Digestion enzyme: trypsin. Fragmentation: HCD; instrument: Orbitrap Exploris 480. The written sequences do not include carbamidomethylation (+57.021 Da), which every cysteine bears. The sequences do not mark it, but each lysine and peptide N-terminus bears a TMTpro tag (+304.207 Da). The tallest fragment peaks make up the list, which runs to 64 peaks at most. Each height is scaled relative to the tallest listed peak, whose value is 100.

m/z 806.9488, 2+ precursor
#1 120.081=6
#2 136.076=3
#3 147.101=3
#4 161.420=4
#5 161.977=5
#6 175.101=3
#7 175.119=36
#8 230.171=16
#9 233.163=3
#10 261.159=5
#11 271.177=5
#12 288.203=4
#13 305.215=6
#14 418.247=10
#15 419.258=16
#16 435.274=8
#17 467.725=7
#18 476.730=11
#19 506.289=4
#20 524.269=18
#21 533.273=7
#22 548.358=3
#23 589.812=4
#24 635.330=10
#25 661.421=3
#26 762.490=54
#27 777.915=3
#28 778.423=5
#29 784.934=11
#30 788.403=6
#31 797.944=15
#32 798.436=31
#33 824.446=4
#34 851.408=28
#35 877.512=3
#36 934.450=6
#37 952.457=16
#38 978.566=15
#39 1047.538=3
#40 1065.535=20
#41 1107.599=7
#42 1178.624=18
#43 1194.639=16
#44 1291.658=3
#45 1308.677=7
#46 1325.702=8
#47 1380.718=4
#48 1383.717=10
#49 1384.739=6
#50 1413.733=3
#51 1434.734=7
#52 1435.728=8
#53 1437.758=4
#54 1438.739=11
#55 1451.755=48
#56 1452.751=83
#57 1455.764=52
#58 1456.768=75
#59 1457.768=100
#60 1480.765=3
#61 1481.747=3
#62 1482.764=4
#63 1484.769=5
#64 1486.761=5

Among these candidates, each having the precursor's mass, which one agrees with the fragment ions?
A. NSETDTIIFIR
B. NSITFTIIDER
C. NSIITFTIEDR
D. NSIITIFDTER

A (NSETDTIIFIR). Looking at matched b and y ions, we get 17 for A, 6 for B, 6 for C and 6 for D.

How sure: 99%
Annotation: 120.081 -> imm F, 175.119 -> y1, 271.177 -> y2-NH3, 288.203 -> y2, 305.215 -> intact tag, 418.247 -> y3-NH3, 419.258 -> b1, 435.274 -> y3, 506.289 -> b2, 548.358 -> y4, 635.330 -> b3, 762.490 -> y6, 797.944 -> parent-H2O++, 798.436 -> parent-NH3++, 851.408 -> b5, 877.512 -> y7, 934.450 -> b6-H2O, 952.457 -> b6, 978.566 -> y8, 1047.538 -> b7-H2O, 1065.535 -> b7, 1107.599 -> y9, 1178.624 -> b8, 1194.639 -> y10, 1308.677 -> b9-NH3, 1325.702 -> b9